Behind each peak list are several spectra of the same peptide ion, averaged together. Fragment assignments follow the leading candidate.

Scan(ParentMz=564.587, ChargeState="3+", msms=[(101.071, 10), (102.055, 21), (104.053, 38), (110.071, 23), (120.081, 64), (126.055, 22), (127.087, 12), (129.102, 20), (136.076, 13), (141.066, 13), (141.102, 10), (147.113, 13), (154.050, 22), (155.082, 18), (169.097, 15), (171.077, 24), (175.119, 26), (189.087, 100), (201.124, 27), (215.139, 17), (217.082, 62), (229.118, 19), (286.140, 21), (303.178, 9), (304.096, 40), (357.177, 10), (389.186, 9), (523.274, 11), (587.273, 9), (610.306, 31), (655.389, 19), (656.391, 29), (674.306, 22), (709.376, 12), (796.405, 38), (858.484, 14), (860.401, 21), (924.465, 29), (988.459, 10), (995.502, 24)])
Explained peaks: 175.12 [y1 +R] | 303.18 [y2 +Q] | 587.27 [y4 +HM[Oxidation]] | 674.31 [y5 +S] | 860.40 [y7 +SV] | 988.46 [y8 +Q] | 217.08 [b2 +SE] | 523.27 [y4-CH4SO] | 610.31 [y5-CH4SO] | 709.38 [y6-CH4SO] | 796.41 [y7-CH4SO] | 924.47 [y8-CH4SO] | 995.50 [y9-CH4SO] | 189.09 [a2] | 286.14 [internal GDL] | 304.10 [internal MGD] | 357.18 [internal GDLA] | 101.07 [imm Q] | 102.06 [imm E] | 104.05 [imm M] | 110.07 [imm H]
Candidate peptides:
1. SEMGDLAQSVSHM[Oxidation]QR (confidence 99%)
Modifications: oxidation on M13
Theoretical neutral mass: 1690.7403 Da
Matched intensity: 60%
Protein match: Methyl-accepting chemotaxis protein II (tar, P07017)

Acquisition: The sample was obtained from Escherichia coli. For these spectra the fragmentation method was HCD.